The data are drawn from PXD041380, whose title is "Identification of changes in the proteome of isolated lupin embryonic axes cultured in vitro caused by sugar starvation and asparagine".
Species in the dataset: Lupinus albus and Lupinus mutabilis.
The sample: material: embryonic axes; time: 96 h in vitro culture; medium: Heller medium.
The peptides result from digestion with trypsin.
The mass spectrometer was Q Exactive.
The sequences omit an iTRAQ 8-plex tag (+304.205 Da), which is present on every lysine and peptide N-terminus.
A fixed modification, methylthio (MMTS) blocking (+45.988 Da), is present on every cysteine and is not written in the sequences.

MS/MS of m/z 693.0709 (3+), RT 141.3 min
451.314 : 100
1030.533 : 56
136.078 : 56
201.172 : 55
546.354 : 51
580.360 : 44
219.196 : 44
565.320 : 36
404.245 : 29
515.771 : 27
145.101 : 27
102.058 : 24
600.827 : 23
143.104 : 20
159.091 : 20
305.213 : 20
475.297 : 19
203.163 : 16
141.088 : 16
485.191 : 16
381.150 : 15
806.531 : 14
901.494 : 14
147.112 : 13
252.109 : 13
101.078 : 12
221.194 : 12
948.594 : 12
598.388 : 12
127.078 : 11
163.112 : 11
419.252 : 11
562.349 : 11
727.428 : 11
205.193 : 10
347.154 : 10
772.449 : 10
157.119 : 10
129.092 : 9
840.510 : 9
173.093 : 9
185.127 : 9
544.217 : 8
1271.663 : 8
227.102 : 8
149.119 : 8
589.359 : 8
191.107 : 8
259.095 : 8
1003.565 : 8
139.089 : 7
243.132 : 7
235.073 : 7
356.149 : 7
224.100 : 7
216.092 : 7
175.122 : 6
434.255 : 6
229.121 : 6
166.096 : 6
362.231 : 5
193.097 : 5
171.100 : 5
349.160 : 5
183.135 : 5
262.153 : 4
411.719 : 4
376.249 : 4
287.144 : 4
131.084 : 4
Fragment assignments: {"y1": 451.314, "b7": 1030.533, "b3": 546.354, "y2": 580.360, "cleaved tag": 305.213, "y4": 806.531, "b6": 901.494, "y6": 948.594, "y2-H2O": 562.349, "b5": 772.449, "b10": 1271.663}
Peptide call: VAAPEEEVAALLEK [firm]
Modified residues: only the fixed ones | Chemical formula: C79[13C]14H157N21[15N]2O29 | Calculated monoisotopic mass: 2076.1928 Da | Precursor error: -0.9 ppm | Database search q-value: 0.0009 | Observed mass: 2076.191 Da